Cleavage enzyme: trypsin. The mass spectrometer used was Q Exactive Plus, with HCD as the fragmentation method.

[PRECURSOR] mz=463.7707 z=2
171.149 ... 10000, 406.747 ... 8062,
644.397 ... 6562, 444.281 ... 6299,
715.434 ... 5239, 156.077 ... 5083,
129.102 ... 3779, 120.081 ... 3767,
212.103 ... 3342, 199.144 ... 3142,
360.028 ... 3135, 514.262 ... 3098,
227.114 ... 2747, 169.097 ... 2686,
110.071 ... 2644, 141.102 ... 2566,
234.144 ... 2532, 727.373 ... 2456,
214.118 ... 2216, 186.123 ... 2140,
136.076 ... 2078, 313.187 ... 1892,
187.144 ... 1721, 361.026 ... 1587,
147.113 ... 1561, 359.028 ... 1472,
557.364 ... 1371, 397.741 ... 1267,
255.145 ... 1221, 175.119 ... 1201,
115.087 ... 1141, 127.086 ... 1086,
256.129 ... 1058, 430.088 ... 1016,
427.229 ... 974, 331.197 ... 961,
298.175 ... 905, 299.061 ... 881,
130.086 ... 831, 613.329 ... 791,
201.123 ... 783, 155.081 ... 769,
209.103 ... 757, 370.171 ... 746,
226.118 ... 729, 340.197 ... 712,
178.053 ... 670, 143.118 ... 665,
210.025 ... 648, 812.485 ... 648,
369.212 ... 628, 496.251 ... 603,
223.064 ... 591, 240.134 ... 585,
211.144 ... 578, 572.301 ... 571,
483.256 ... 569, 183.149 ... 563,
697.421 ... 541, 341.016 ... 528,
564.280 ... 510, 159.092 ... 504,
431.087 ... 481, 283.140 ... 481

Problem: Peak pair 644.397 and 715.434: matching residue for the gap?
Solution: Here the gap is 71.037, a match for alanine (A) with its residue mass of 71.037.

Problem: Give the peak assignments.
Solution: 147.113: y1, 234.144: y2, 444.281: y4, 557.364: y5, 644.397: y6, 715.434: y7, 812.485: y8, 406.747: y8^2, 212.103: b3, 283.140: b4, 370.171: b5, 483.256: b6, 129.102: y1-H2O, 130.086: y1-NH3, 697.421: y7-H2O, 397.741: y8-H2O^2, 255.145: a4, 226.118: int GPA, 256.129: int PAS, 298.175: int SLP, 369.212: int PASL

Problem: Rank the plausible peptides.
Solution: GGPASLPLSK
Confidence: 0.99

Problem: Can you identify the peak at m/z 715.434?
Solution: The ion y7 gives the peak at m/z 715.434; it corresponds to the last 7 residues (ASLPLSK), charge 1+.